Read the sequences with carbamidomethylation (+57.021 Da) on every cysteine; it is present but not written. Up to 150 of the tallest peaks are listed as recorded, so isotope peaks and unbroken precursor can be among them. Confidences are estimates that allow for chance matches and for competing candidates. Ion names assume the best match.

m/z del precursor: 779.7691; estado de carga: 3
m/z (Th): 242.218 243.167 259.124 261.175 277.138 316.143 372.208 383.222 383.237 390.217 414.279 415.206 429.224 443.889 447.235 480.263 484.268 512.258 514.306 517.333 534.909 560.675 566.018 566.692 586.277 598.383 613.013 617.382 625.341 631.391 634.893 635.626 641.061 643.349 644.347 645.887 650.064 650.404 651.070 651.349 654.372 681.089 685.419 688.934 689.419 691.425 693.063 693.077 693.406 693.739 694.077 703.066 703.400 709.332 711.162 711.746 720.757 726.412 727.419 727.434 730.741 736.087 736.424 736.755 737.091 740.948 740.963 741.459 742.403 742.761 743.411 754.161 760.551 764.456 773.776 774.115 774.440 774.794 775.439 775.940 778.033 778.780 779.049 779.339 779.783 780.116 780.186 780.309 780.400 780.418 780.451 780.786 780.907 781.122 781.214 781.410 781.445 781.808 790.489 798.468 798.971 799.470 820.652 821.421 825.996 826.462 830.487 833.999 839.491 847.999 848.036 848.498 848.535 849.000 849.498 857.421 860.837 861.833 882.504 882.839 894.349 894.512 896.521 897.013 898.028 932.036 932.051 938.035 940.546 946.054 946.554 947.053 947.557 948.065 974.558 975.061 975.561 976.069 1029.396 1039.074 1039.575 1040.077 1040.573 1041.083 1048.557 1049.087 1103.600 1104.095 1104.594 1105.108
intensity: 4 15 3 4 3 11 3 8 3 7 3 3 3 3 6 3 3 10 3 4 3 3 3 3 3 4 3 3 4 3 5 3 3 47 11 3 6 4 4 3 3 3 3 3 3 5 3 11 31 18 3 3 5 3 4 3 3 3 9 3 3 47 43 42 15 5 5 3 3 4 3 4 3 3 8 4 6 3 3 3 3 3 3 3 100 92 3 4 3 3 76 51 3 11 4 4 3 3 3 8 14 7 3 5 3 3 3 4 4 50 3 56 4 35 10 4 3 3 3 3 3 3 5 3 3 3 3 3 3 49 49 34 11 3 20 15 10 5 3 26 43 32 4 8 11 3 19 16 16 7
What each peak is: 643.35 y6 | 742.40 y7 | 857.42 y8 | 898.03 y17^2 | 1048.56 y20^2 | 634.89 b12^2 | 691.43 b13^2 | 740.95 b14^2 | 798.47 b15^2 | 848.00 b16^2 | 896.52 b17^2 | 946.05 b18^2 | 974.56 b19^2 | 1039.07 b20^2 | 1103.60 b21^2 | 625.34 y6-18 | 1039.58 y20-18^2 | 839.49 b16-17^2 | 773.78 parent-18^3 | 779.78 parent^3 | 644.35 y6 13C | 741.46 b14^2 13C | 774.12 parent-18^3 13C | 774.44 parent-18^3 13C2 | 780.12 parent^3 13C | 798.97 b15^2 13C | 799.47 b15^2 13C2 | 848.50 b16^2 13C | 849.00 b16^2 13C2 | 849.50 b16^2 13C3 | 897.01 b17^2 13C | 946.55 b18^2 13C | 947.05 b18^2 13C2 | 947.56 b18^2 13C3 | 975.06 b19^2 13C | 975.56 b19^2 13C2 | 976.07 b19^2 13C3 | 1040.08 y20-18^2 13C | 1040.57 y20-18^2 13C2 | 1041.08 y20-18^2 13C3 | 1104.10 b21^2 13C | 1104.59 b21^2 13C2 | 1105.11 b21^2 13C3
Candidates, best first:
  IKEGDIVKRTGAIVDVPVGEEL	99%
Molecular formula: C103H177N27O34
Calculated monoisotopic mass: 2336.2951 Da
Mass error: -4.1 ppm
Explained intensity: 55%
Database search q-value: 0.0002
Measured neutral mass: 2336.285 Da

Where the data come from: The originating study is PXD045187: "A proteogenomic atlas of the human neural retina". Sample: Homo sapiens. Experimental condition: material: neural retina; clinical group: healthy (no visual impairment). Cleaved with chymotrypsin. Spectra were acquired on timsTOF Pro 2.